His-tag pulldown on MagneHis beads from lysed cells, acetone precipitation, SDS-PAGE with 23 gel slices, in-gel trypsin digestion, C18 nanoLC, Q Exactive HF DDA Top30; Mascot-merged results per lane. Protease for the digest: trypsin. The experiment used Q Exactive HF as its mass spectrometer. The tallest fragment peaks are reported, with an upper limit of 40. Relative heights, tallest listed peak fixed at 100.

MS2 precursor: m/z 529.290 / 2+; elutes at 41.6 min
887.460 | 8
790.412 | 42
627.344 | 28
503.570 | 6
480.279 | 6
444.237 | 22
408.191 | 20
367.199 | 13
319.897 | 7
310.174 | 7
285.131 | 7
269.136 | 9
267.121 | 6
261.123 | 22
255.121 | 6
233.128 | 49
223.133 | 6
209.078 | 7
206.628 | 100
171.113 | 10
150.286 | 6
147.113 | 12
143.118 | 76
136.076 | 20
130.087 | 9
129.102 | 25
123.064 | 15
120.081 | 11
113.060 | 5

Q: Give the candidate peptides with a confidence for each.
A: GLPYFLGYK (99%)

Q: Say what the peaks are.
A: 120.081 -> imm. F, 129.102 -> y1-H2O, 130.087 -> y1-NH3, 136.076 -> imm. Y, 143.118 -> a2, 147.113 -> y1, 171.113 -> b2, 233.128 -> PY-CO internal, 261.123 -> PY internal, 310.174 -> y2, 367.199 -> y3, 408.191 -> PYF internal, 444.237 -> y7 2+, 480.279 -> y4, 627.344 -> y5, 790.412 -> y6, 887.460 -> y7

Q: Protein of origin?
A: CRISPR-associated endoribonuclease Cas6 (cas6, Q8U1S4), residues 69 to 77.

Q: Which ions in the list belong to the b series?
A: b2.

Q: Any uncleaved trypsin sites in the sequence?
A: Zero missed sites.

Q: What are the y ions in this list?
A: y1, y2, y3, y4, y5, y6 and y7.